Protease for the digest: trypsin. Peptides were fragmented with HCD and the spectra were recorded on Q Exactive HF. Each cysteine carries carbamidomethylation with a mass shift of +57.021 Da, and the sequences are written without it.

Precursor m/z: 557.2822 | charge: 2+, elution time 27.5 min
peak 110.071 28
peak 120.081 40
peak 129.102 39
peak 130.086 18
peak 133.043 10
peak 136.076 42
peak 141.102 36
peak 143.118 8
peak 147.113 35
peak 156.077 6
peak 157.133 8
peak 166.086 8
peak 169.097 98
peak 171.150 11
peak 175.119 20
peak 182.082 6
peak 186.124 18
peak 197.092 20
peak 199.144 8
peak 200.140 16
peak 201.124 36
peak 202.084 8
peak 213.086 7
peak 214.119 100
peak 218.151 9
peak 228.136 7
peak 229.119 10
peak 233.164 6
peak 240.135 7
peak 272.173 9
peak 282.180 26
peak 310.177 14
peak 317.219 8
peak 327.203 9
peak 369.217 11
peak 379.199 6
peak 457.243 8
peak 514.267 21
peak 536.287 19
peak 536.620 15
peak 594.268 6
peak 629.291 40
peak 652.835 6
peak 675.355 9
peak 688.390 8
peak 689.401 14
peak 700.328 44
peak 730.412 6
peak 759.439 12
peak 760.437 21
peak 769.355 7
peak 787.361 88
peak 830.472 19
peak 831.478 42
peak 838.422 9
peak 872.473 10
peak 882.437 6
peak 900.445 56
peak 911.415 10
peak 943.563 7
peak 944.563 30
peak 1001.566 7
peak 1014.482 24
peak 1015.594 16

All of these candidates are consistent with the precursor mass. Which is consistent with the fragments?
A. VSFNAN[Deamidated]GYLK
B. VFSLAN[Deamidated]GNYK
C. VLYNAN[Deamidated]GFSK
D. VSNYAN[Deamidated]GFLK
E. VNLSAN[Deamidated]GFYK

E = VNLSAN[Deamidated]GFYK. Matched b and y ions: 2 for A, 3 for B, 2 for C, 2 for D and 11 for E.

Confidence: 99%
Fragment matches: 120.081 is Imm-F, 129.102 is y1-18, 130.086 is y1-17, 136.076 is Imm-Y, 147.113 is y1, 186.124 is a2, 197.092 is b2-17, 200.140 is int(NL-28), 201.124 is int(LS), 214.119 is b2, 228.136 is int(NL), 310.177 is y2, 327.203 is b3, 457.243 is y3, 514.267 is y4, 629.291 is y5, 700.328 is y6, 769.355 is y7-18, 787.361 is y7, 882.437 is y8-18, 900.445 is y8, 1014.482 is y9